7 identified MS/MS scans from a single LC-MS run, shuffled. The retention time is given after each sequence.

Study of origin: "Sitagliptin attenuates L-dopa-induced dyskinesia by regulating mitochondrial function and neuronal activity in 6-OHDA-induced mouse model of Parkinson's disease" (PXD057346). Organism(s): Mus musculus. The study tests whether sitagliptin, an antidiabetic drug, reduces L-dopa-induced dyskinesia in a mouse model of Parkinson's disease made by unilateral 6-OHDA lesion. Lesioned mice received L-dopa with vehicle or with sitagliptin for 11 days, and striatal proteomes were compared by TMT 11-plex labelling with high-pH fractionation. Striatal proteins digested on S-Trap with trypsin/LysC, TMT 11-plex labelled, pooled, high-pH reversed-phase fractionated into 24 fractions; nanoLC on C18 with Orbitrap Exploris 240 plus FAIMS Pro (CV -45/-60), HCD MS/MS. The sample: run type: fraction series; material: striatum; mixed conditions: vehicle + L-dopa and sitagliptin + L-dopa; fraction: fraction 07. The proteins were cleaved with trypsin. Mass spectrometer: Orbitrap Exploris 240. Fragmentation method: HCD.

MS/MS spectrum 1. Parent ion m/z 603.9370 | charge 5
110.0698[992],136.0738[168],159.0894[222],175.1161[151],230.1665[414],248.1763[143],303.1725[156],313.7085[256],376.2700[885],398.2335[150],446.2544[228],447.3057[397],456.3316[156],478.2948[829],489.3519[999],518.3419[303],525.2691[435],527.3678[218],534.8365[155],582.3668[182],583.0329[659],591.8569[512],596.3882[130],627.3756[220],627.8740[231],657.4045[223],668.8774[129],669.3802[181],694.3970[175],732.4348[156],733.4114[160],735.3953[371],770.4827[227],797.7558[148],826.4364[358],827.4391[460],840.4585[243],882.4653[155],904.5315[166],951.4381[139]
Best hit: (+229.16)-GPK(+229.16)VDINAPDVDVRGPDWHLK(+229.16)
How sure: almost certain
Interpreted peaks:
110.0698[992] <imm H>,136.0738[168] <?>,159.0894[222] <imm W>,175.1161[151] <?>,230.1665[414] <tag ion>,248.1763[143] <?>,303.1725[156] <?>,313.7085[256] <y_3^2>,376.2700[885] <y_1>,398.2335[150] <y_4-NH3^2>,446.2544[228] <y_9^3>,447.3057[397] <?>,456.3316[156] <?>,478.2948[829] <b_5^2>,489.3519[999] <y_2>,518.3419[303] <?>,525.2691[435] <?>,527.3678[218] <?>,534.8365[155] <b_6^2>,582.3668[182] <?>,583.0329[659] <?>,591.8569[512] <b_7^2>,596.3882[130] <?>,627.3756[220] <b_8^2>,627.8740[231] <b_8^2+i>,657.4045[223] <?>,668.8774[129] <y_9^2>,669.3802[181] <y_9^2+i>,694.3970[175] <?>,732.4348[156] <?>,733.4114[160] <b_10^2>,735.3953[371] <b_17^3>,770.4827[227] <?>,797.7558[148] <?>,826.4364[358] <?>,827.4391[460] <?>,840.4585[243] <b_12^2>,882.4653[155] <?>,904.5315[166] <?>,951.4381[139] <?>
Eluted at 66.9 min

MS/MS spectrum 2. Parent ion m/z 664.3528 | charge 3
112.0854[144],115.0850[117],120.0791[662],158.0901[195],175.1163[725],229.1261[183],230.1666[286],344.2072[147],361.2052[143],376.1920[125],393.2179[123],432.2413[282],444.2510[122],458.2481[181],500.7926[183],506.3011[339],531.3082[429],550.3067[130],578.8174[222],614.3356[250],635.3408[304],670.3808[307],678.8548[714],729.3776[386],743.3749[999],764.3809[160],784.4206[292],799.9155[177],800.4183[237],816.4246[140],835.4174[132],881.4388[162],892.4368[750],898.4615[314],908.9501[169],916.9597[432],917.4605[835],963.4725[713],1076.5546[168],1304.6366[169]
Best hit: (+229.16)-MAVRNNLAGAEELFAR
How sure: almost certain
Interpreted peaks:
112.0854[144] <imm R-NH3>,115.0850[117] <?>,120.0791[662] <imm F>,158.0901[195] <y_1-NH3>,175.1163[725] <y_1>,229.1261[183] <y_2-NH3>,230.1666[286] <tag ion>,344.2072[147] <b_4^2>,361.2052[143] <b_1>,376.1920[125] <y_3-NH3>,393.2179[123] <y_3>,432.2413[282] <b_2>,444.2510[122] <?>,458.2481[181] <b_6^2>,500.7926[183] <?>,506.3011[339] <y_4>,531.3082[429] <b_3>,550.3067[130] <b_8^2>,578.8174[222] <b_9^2>,614.3356[250] <b_10^2>,635.3408[304] <y_5>,670.3808[307] <b_4-NH3>,678.8548[714] <b_11^2>,729.3776[386] <?>,743.3749[999] <b_12^2>,764.3809[160] <y_6>,784.4206[292] <b_5-NH3>,799.9155[177] <b_13^2>,800.4183[237] <b_13^2+i>,816.4246[140] <?>,835.4174[132] <y_7>,881.4388[162] <?>,892.4368[750] <y_8>,898.4615[314] <b_6-NH3>,908.9501[169] <?>,916.9597[432] <?>,917.4605[835] <?>,963.4725[713] <y_9>,1076.5546[168] <y_10>,1304.6366[169] <y_12>
Eluted at 65.4 min

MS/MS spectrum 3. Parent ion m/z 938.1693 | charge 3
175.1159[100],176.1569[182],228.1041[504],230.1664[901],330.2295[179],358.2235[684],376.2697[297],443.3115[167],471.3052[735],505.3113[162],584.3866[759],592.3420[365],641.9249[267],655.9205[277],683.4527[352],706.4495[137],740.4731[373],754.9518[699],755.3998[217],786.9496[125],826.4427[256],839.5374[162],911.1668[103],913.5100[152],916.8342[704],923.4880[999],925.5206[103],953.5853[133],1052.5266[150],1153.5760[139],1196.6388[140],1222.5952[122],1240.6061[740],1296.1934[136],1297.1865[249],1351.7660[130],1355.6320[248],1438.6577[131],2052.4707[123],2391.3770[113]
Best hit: (+229.16)-QLIVGVNK(+229.16)M(+15.99)DSTEPAYSEK(+229.16)
How sure: almost certain
Interpreted peaks:
175.1159[100] <?>,176.1569[182] <?>,228.1041[504] <?>,230.1664[901] <tag ion>,330.2295[179] <a_1>,358.2235[684] <b_1>,376.2697[297] <y_1>,443.3115[167] <a_2>,471.3052[735] <b_2>,505.3113[162] <y_2>,584.3866[759] <b_3>,592.3420[365] <y_3>,641.9249[267] <?>,655.9205[277] <b_8^2>,683.4527[352] <b_4>,706.4495[137] <?>,740.4731[373] <b_5>,754.9518[699] <?>,755.3998[217] <y_4>,786.9496[125] <b_10^2>,826.4427[256] <y_5>,839.5374[162] <b_6>,911.1668[103] <?>,913.5100[152] <?>,916.8342[704] <precursor-CH4SO^3>,923.4880[999] <y_6>,925.5206[103] <?>,953.5853[133] <b_7>,1052.5266[150] <y_7>,1153.5760[139] <y_8>,1196.6388[140] <?>,1222.5952[122] <y_9-H2O>,1240.6061[740] <y_9>,1296.1934[136] <?>,1297.1865[249] <?>,1351.7660[130] <?>,1355.6320[248] <y_10>,1438.6577[131] <y_11-CH4SO>,2052.4707[123] <?>,2391.3770[113] <?>
Eluted at 62.3 min

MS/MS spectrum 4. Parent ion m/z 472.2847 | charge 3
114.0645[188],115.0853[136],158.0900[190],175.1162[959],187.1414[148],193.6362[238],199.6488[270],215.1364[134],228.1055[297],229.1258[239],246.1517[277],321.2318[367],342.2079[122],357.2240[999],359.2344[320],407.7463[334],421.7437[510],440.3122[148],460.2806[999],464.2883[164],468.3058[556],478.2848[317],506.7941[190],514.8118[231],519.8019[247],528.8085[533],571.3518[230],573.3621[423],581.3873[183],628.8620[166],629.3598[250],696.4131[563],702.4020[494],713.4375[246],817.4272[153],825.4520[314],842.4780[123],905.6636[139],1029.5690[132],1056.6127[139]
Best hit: (+229.16)-RVLDELTLAR
How sure: almost certain
Interpreted peaks:
114.0645[188] <?>,115.0853[136] <?>,158.0900[190] <y_1-NH3>,175.1162[959] <y_1>,187.1414[148] <int(LT-CO)>,193.6362[238] <b_1^2>,199.6488[270] <?>,215.1364[134] <int(LT)>,228.1055[297] <?>,229.1258[239] <y_2-NH3>,246.1517[277] <y_2>,321.2318[367] <?>,342.2079[122] <y_3-NH3>,357.2240[999] <b_4^2>,359.2344[320] <y_3>,407.7463[334] <?>,421.7437[510] <b_5^2>,440.3122[148] <?>,460.2806[999] <y_4>,464.2883[164] <?>,468.3058[556] <b_2-NH3>,478.2848[317] <b_6^2>,506.7941[190] <?>,514.8118[231] <?>,519.8019[247] <b_7-H2O^2>,528.8085[533] <b_7^2>,571.3518[230] <?>,573.3621[423] <y_5>,581.3873[183] <b_3-NH3>,628.8620[166] <?>,629.3598[250] <?>,696.4131[563] <b_4-NH3>,702.4020[494] <y_6>,713.4375[246] <b_4>,817.4272[153] <y_7>,825.4520[314] <b_5-NH3>,842.4780[123] <b_5>,905.6636[139] <?>,1029.5690[132] <y_9>,1056.6127[139] <b_7>
Eluted at 56.6 min

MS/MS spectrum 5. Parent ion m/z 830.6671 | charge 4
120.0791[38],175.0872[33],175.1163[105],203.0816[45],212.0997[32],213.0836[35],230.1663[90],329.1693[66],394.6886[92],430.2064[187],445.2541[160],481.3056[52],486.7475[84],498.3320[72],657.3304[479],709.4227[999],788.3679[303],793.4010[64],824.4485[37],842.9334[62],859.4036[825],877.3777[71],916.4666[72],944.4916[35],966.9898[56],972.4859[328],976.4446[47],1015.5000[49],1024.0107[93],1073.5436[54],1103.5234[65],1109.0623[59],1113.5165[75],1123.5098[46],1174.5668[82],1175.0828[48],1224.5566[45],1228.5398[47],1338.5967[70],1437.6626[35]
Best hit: (+229.16)-SQPDMAIMAVNTFVK(+229.16)DC(+57.02)EDPNPLIR
How sure: almost certain
Interpreted peaks:
120.0791[38] <imm F>,175.0872[33] <int(MA-CO)>,175.1163[105] <y_1>,203.0816[45] <int(MA)>,212.0997[32] <int(PN)>,213.0836[35] <int(PD)>,230.1663[90] <tag ion>,329.1693[66] <?>,394.6886[92] <?>,430.2064[187] <?>,445.2541[160] <b_2>,481.3056[52] <y_4-NH3>,486.7475[84] <?>,498.3320[72] <y_4>,657.3304[479] <b_4>,709.4227[999] <y_6>,788.3679[303] <b_5>,793.4010[64] <y_11^2>,824.4485[37] <y_7>,842.9334[62] <y_12^2>,859.4036[825] <b_6>,877.3777[71] <?>,916.4666[72] <y_13^2>,944.4916[35] <a_7>,966.9898[56] <y_14^2>,972.4859[328] <b_7>,976.4446[47] <?>,1015.5000[49] <y_15-NH3^2>,1024.0107[93] <y_15^2>,1073.5436[54] <y_16^2>,1103.5234[65] <b_8>,1109.0623[59] <y_17^2>,1113.5165[75] <y_9>,1123.5098[46] <?>,1174.5668[82] <b_9>,1175.0828[48] <b_17-H2O^2>,1224.5566[45] <?>,1228.5398[47] <y_10>,1338.5967[70] <?>,1437.6626[35] <?>
Eluted at 103.1 min

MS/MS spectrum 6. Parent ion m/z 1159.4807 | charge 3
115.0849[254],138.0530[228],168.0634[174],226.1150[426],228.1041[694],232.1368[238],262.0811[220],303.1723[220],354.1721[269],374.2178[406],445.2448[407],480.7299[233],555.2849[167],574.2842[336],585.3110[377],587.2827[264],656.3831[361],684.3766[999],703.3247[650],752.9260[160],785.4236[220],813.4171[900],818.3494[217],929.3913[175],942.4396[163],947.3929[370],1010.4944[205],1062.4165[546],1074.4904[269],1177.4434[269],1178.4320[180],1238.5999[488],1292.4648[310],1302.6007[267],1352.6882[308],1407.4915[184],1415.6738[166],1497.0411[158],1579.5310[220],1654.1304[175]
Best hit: (+229.16)-GSPGGVEM(+15.99)NVELPQQEGDDDDDEDEEAAAGR
How sure: almost certain
Interpreted peaks:
115.0849[254] <?>,138.0530[228] <?>,168.0634[174] <?>,226.1150[426] <int(PQ)>,228.1041[694] <?>,232.1368[238] <y_2>,262.0811[220] <int(M(+15.99)N)>,303.1723[220] <y_3>,354.1721[269] <int(PQQ)>,374.2178[406] <b_2>,445.2448[407] <y_5>,480.7299[233] <?>,555.2849[167] <?>,574.2842[336] <y_6>,585.3110[377] <b_5>,587.2827[264] <?>,656.3831[361] <a_6>,684.3766[999] <b_6>,703.3247[650] <y_7>,752.9260[160] <?>,785.4236[220] <a_7>,813.4171[900] <b_7>,818.3494[217] <y_8>,929.3913[175] <?>,942.4396[163] <b_8-H2O>,947.3929[370] <y_9>,1010.4944[205] <b_9-CH4SO>,1062.4165[546] <y_10>,1074.4904[269] <b_9>,1177.4434[269] <y_11>,1178.4320[180] <?>,1238.5999[488] <b_11-CH4SO>,1292.4648[310] <y_12>,1302.6007[267] <b_11>,1352.6882[308] <?>,1407.4915[184] <y_13>,1415.6738[166] <b_12>,1497.0411[158] <?>,1579.5310[220] <y_15>,1654.1304[175] <?>
Eluted at 58.6 min

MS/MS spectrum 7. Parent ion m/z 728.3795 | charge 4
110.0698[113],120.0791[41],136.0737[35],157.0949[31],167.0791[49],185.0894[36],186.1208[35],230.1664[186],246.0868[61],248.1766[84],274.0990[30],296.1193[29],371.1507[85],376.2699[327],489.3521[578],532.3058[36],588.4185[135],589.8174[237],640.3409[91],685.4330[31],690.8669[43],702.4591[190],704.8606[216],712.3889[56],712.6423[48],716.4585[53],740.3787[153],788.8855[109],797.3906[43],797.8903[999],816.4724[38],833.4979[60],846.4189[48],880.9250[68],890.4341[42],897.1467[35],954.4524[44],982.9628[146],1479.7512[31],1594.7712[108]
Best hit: (+229.16)-EK(+229.16)PSYDTEADPSEGLMNVLK(+229.16)
How sure: almost certain
Interpreted peaks:
110.0698[113] <?>,120.0791[41] <?>,136.0737[35] <imm Y>,157.0949[31] <int(PS-CO)>,167.0791[49] <int(PS-H2O)>,185.0894[36] <int(PS)>,186.1208[35] <?>,230.1664[186] <tag ion>,246.0868[61] <int(MN)>,248.1766[84] <?>,274.0990[30] <int(SEG)>,296.1193[29] <?>,371.1507[85] <int(ADPS)>,376.2699[327] <y_1>,489.3521[578] <y_2>,532.3058[36] <b_5^2>,588.4185[135] <y_3>,589.8174[237] <b_6^2>,640.3409[91] <b_7^2>,685.4330[31] <y_4-NH3>,690.8669[43] <?>,702.4591[190] <y_4>,704.8606[216] <b_8^2>,712.3889[56] <?>,712.6423[48] <?>,716.4585[53] <b_2>,740.3787[153] <b_9^2>,788.8855[109] <b_10-H2O^2>,797.3906[43] <?>,797.8903[999] <b_10^2>,816.4724[38] <y_5-NH3>,833.4979[60] <y_5>,846.4189[48] <b_11^2>,880.9250[68] <b_12-H2O^2>,890.4341[42] <?>,897.1467[35] <?>,954.4524[44] <b_13^2>,982.9628[146] <b_14^2>,1479.7512[31] <b_9>,1594.7712[108] <b_10>
Eluted at 80.0 min